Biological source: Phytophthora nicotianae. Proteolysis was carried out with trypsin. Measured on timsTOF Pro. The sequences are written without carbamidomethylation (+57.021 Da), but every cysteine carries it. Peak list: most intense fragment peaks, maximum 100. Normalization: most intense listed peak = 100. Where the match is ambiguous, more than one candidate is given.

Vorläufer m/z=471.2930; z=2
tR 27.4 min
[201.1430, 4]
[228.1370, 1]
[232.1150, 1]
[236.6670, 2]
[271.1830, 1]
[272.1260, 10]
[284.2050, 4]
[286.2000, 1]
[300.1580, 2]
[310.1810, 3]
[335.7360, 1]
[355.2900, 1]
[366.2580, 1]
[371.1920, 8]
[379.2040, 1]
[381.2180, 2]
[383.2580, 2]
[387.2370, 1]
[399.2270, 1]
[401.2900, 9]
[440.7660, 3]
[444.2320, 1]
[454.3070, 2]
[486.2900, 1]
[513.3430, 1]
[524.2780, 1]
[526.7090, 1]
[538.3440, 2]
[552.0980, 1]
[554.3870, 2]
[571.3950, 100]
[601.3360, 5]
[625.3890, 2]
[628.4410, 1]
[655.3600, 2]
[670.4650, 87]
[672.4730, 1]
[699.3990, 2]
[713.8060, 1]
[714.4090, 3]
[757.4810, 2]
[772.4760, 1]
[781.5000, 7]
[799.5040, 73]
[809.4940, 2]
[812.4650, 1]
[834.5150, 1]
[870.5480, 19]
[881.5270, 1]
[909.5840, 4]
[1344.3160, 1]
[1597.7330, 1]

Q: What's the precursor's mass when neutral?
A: 940.571 Da, i.e. (m/z − 1.00728) × 2.

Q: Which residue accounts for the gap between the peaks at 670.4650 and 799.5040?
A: Gap 129.0390: glutamate (E), residue mass 129.0426.

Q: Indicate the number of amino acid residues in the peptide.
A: It contains 9 residues.

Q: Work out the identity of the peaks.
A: 401.2900 y3 +LLR, 236.6670 y4++ +A, 571.3950 y5 +V, 286.2000 y5++, 670.4650 y6 +V, 335.7360 y6++, 799.5040 y7 +E, 870.5480 y8 +A, 272.1260 b3 +AAE, 371.1920 b4 +V, 781.5000 y7-H2O, 300.1580 internal-AEV, 399.2270 internal-AEVV

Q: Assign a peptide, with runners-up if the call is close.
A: AAEVVALLR (confidence 99%)

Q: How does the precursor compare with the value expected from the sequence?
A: m/z calculated: 471.2926. Resulting error: +0.9 ppm.

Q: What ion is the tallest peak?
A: The peak at m/z 571.3950 is assigned to y5, which represents the last 5 residues (VALLR), charge 1+.

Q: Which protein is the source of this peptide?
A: B30.2/SPRY domain-containing protein (L917_13431, W2KQK4), residues 3797 to 3805; it is shared, with other genes numbering 5.

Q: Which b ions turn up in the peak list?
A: b3 and b4.